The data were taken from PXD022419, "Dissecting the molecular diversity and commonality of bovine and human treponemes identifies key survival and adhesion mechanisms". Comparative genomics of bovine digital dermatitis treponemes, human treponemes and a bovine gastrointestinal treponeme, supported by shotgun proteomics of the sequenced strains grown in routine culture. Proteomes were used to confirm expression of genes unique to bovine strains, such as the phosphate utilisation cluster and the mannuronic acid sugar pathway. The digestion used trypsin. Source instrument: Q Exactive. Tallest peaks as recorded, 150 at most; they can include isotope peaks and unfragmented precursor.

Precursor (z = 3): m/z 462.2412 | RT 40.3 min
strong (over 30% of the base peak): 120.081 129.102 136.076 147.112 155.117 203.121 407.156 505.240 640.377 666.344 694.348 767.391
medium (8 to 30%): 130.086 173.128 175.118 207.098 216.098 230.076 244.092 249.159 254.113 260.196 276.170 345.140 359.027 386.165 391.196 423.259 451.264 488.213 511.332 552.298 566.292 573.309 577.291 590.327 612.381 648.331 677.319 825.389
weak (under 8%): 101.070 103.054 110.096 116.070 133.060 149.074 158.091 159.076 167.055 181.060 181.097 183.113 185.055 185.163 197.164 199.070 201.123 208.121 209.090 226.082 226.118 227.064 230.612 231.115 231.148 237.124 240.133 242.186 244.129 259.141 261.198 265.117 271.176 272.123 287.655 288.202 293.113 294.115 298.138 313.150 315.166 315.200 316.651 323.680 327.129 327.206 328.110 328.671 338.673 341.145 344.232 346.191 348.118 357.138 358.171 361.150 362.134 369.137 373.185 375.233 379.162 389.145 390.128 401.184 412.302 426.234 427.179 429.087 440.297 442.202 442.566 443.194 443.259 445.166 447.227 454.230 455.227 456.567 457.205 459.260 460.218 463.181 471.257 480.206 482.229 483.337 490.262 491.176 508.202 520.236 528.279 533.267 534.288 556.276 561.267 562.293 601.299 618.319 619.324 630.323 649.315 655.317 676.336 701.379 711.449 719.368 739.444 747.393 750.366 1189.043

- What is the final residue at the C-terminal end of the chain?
  Lysine, K.

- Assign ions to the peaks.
  147.112 (y1); 260.196 (y2); 423.259 (y3); 552.298 (y4); 666.344 (y5); 767.391 (y6); 276.170 (b2); 391.196 (b3); 505.240 (b4); 618.319 (b5); 719.368 (b6); 129.102 (y1-H2O); 130.086 (y1-NH3); 242.186 (y2-H2O); 534.288 (y4-H2O); 648.331 (y5-H2O); 649.315 (y5-NH3); 750.366 (y6-NH3); 259.141 (b2-NH3); 373.185 (b3-H2O); 488.213 (b4-NH3); 601.299 (b5-NH3); 590.327 (a5); 456.567 (parent-NH3^3+); 327.129 (int TNE-H2O); 345.140 (int TNE); 358.171 (int KDN); 389.145 (int NEY-H2O); 407.156 (int NEY); 471.257 (int KDNI); 508.202 (int TNEY); 520.236 (int NEYI); 120.081 (immonium F); 136.076 (immonium Y); 261.198 (y2 iso1); 619.324 (b5 iso1)

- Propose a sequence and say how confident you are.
  FKDNITNEYIK
ID confidence: 99%
Likely co-fragmented peptide: VMQDYLR (2+, m/z 462.73): 175.118 (y1); 231.115 (b2); 288.202 (y2); 451.264 (y3); 566.292 (y4); 694.348 (y5); 825.389 (y6)